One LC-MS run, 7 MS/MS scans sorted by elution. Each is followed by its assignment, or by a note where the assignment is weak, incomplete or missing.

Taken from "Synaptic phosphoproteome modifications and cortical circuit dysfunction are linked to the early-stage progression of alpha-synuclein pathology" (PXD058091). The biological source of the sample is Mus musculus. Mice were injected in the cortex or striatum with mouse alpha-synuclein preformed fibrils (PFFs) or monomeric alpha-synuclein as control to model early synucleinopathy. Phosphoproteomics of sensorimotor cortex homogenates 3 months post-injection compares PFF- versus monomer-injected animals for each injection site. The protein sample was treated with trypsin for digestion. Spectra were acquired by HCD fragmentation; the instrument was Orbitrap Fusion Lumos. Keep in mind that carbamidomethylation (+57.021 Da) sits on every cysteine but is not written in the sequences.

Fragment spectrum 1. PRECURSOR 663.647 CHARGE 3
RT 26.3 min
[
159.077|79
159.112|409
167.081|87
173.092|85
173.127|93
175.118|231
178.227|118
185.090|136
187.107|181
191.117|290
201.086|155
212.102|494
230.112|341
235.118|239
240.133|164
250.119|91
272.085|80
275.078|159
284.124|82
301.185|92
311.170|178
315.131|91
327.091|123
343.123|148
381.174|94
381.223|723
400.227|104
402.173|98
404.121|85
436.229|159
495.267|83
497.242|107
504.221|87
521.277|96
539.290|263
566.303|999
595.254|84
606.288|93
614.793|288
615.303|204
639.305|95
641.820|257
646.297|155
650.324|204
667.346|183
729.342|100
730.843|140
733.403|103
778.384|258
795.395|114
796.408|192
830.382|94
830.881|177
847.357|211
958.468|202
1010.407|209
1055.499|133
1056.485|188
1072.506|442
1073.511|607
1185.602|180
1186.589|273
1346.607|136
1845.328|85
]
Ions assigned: 191.117 y3^2+ | 212.102 b3-H2O | 230.112 b3 | 311.170 b4-H2O | 381.223 y3 | 404.121 internal ENC | 521.277 y5-H2O | 539.290 y5 | 650.324 y6-NH3 | 667.346 y6 | 778.384 y7-NH3 | 795.395 y7 | 830.382 y14^2+ | 830.881 y14^2+ M+1 | 958.468 y8 | 1055.499 y9-NH3 | 1072.506 y9 | 1073.511 y9 M+1 | 1185.602 y10
Candidate: AASVAENCINYQQGTPHK with an M+1 precursor (possible); alternatively AASVAENCIN(deam)YQQGTPHK (unlikely); alternatively AASVAEN(deam)CINYQQGTPHK (unlikely)
Protein match: Latexin (Lxn, P70202)

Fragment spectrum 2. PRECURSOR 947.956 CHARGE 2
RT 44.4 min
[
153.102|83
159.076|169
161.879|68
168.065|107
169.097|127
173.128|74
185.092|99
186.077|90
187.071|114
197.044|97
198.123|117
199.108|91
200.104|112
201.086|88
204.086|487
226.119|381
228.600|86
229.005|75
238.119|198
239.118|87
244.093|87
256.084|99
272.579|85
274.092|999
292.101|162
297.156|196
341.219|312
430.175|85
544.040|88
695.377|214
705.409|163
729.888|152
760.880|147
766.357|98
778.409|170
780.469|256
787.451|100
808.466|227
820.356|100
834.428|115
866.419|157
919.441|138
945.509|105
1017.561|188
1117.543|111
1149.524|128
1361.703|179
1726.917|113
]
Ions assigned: 159.076 b2 | 341.219 y3 | 695.377 y6 | 808.466 y7
Candidate: SAT(ph)PPPAEPASLPQEPPK with an M+1 precursor (unlikely)

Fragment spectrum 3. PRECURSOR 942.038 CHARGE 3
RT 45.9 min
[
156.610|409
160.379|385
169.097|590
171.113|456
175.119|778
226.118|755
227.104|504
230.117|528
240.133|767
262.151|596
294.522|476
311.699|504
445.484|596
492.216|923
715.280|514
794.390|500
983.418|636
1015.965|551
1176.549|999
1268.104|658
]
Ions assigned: no assignments
Candidate: unassigned

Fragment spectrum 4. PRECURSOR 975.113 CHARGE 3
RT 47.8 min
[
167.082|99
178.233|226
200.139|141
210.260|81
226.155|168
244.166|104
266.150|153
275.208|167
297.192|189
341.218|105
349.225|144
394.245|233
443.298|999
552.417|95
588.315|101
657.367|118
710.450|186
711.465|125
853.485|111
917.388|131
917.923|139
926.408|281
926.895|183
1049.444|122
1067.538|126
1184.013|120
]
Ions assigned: 200.139 internal AK | 226.155 b2 | 266.150 internal PPA | 275.208 y2 | 297.192 internal PAK | 394.245 b4 | 443.298 y4 | 657.367 b7-H3PO4 | 710.450 y7 | 853.485 b9-H3PO4
Candidate: KPPAPPS(ph)PVQSQS(ph)PSTNWS(ph)PAVPAKK (unlikely); alternatively KPPAPPS(ph)PVQS(ph)QSPSTNWS(ph)PAVPAKK (unlikely); alternatively KPPAPPS(ph)PVQSQSPS(ph)TNWS(ph)PAVPAKK (unlikely); alternatively KPPAPPS(ph)PVQS(ph)QS(ph)PSTNWSPAVPAKK (unlikely)

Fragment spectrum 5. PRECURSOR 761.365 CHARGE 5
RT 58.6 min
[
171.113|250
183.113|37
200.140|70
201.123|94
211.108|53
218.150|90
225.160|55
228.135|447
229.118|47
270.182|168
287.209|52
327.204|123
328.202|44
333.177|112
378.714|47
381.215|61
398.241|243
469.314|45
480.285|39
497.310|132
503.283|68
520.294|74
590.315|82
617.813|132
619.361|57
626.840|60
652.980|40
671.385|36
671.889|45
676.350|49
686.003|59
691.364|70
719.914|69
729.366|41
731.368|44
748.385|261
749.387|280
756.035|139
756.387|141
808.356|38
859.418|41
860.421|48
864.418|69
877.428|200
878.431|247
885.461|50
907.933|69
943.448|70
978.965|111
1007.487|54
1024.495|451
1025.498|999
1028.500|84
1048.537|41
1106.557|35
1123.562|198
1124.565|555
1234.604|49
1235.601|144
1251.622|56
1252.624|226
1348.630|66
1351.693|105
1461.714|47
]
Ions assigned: no assignments
Candidate: not identified

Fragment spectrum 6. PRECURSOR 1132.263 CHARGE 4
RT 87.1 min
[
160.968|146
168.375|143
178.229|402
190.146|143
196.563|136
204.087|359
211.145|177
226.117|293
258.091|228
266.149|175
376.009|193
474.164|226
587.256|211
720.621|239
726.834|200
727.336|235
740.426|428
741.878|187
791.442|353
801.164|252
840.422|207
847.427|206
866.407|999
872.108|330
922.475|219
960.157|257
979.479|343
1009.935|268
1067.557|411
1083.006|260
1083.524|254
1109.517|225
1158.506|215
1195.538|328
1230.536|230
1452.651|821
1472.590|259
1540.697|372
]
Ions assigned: 474.164 internal PCSE | 726.834 y12^2+ | 727.336 y12^2+ M+1 | 866.407 y7 | 979.479 y8 | 1109.517 b20-H3PO4^2+ | 1158.506 b20^2+ | 1452.651 y12 | 1472.590 b12
Candidate: DDS(ph)PKEYTDLEVSNKSEIANVQSGANSLPCSELPCDLSFK with an M+2 precursor (unlikely); alternatively DDSPKEY(ph)TDLEVSNKSEIANVQSGANSLPCSELPCDLSFK with an M+2 precursor (unlikely); alternatively DDSPKEYT(ph)DLEVSNKSEIANVQSGANSLPCSELPCDLSFK with an M+2 precursor (unlikely)

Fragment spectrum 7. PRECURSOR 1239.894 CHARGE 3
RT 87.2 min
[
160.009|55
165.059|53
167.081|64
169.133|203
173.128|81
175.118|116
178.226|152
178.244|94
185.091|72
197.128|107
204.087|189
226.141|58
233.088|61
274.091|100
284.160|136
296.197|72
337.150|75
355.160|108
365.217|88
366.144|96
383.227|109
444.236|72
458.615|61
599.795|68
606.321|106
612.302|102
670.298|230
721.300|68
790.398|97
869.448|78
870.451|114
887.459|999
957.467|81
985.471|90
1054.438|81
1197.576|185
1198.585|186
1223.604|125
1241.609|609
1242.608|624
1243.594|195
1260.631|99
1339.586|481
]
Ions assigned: 167.081 internal PS-H2O | 169.133 internal PV-CO | 175.118 y1 | 185.091 internal PS | 197.128 internal PV | 284.160 internal SPV | 296.197 internal PVV | 383.227 internal SPVV | 444.236 y9^2+ | 606.321 y6 | 670.298 y13^2+ | 790.398 y8 | 869.448 y9-H2O | 870.451 y9-H2O M+1 | 887.459 y9 | 1054.438 y10 | 1241.609 y13-H3PO4 | 1242.608 y13-H3PO4 M+1 | 1339.586 y13
Candidate: VGLVEDS(ph)PSTAGDGDDSPVVSLTVPSTS(ph)PPSSSGLSR with an M+1 precursor (unlikely); alternatively VGLVEDSPSTAGDGDDS(ph)PVVSLTVPSTS(ph)PPSSSGLSR with an M+1 precursor (unlikely); alternatively VGLVEDSPSTAGDGDDSPVVS(ph)LTVPSTS(ph)PPSSSGLSR with an M+1 precursor (unlikely)